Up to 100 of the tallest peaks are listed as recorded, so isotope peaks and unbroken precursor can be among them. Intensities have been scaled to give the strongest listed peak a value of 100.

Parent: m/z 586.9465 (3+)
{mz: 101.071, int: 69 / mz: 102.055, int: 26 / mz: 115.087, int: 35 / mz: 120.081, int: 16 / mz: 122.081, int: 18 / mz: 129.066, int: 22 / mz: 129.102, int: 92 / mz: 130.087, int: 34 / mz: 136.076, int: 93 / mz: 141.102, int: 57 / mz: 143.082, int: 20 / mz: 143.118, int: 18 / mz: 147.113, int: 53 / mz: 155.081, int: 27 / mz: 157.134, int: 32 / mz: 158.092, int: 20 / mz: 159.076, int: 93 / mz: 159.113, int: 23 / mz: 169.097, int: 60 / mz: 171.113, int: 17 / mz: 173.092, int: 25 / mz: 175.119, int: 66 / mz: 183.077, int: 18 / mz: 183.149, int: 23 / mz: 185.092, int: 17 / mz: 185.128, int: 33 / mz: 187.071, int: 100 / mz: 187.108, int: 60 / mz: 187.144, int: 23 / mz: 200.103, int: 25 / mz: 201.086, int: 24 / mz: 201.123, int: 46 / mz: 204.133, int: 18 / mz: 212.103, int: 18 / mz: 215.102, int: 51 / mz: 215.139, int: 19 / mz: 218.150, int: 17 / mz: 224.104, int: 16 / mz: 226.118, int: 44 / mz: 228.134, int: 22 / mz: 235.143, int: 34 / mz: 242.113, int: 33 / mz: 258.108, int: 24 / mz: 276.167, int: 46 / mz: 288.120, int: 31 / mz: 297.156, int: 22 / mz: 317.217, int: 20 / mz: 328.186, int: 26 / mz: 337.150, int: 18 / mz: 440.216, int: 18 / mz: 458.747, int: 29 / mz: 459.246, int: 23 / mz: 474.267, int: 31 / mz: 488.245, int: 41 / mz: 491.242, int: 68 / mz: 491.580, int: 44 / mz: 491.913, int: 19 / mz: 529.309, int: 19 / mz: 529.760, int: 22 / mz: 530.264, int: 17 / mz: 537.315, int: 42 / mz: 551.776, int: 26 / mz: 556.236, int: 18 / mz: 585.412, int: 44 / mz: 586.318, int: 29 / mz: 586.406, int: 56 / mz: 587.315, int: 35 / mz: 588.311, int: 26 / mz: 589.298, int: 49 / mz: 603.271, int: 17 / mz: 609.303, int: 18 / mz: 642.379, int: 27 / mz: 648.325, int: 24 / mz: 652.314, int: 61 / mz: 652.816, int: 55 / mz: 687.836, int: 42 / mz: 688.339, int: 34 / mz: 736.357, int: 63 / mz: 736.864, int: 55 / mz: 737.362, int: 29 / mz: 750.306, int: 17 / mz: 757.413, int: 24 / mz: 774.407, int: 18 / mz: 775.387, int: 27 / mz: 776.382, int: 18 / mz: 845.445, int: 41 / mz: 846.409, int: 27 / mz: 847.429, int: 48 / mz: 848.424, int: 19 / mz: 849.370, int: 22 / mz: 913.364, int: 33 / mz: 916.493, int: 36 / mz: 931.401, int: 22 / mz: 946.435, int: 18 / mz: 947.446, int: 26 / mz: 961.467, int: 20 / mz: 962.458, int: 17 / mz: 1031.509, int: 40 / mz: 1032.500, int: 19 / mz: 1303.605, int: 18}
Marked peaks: b2 187.071; a2 159.076; y14+++ 491.242; y1 175.119; y14++ 736.357; y12++ 652.314; y14++ iso1 736.864; y12++ iso1 652.816; y5 589.298; y14+++ iso1 491.580; y13++ 687.836; y7 845.445; y9 1031.509; y8 916.493; y13++ iso1 688.339; b3 288.120; y4 474.267; y14++ iso2 737.362; y8++ 458.747; y10++ 551.776; immonium E 102.055; ADA internal 258.108; y8++ iso1 459.246; y1-NH3 158.092; y14+++ iso2 491.913; PASNAD internal 556.236; y12 1303.605; y6 774.407
Peptide: DATPASNADAAK(cam)DEAVR
Reliability: 85%
Other possibilities: DATPASNADAAKD(cam)EAVR (5%)
Mods: carbamidomethylation on K12
Formula: C70H115N23O30
Calculated monoisotopic mass: 1757.8180 Da
Error: -0.2 ppm
Bond coverage: 12 of 16
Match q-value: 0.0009
Protein: Uncharacterized protein (D9Q98_009634, A0A9D4TES0)
Position in protein: 98-114
Neutral mass: 1757.818 Da

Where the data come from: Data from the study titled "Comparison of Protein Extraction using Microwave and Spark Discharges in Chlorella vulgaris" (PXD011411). The material is from Chlorella vulgaris. Sample details: material: whole cells; treatment: spark discharge; extract: pellet; time: directly processed. The peptides result from digestion with trypsin. The peptide ions were fragmented by HCD; the mass spectrometer was Q Exactive.